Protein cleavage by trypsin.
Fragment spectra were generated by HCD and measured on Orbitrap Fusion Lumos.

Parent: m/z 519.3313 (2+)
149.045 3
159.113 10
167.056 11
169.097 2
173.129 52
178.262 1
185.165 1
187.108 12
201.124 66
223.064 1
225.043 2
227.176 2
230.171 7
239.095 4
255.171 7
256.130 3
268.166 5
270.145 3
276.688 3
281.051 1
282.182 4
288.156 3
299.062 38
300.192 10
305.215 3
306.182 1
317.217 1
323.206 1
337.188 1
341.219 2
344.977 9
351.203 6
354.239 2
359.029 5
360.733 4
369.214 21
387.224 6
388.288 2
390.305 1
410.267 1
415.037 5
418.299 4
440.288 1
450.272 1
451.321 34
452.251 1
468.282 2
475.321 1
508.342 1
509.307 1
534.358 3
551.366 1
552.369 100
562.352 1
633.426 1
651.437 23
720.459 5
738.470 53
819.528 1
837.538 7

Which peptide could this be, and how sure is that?
SLVSVTK(+304.21) (secure)

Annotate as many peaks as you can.
552.369: y2, 201.124: b2, 738.470: y4, 173.129: a2, 451.321: y1, 651.437: y3, 369.214: b4-H2O, 187.108: int VS, 300.192: b3, 159.113: int VS-CO, 837.538: y5, 387.224: b4, 720.459: y4-H2O, 282.182: b3-H2O, 360.733: y4-H2O 2+, 305.215: cleaved tag, 270.145: int SVT-H2O, 534.358: y2-H2O, 288.156: int SVT, 468.282: b5-H2O, 169.097: int VS-H2O, 633.426: y3-H2O, 410.267: y5-H2O 2+, 819.528: y5-H2O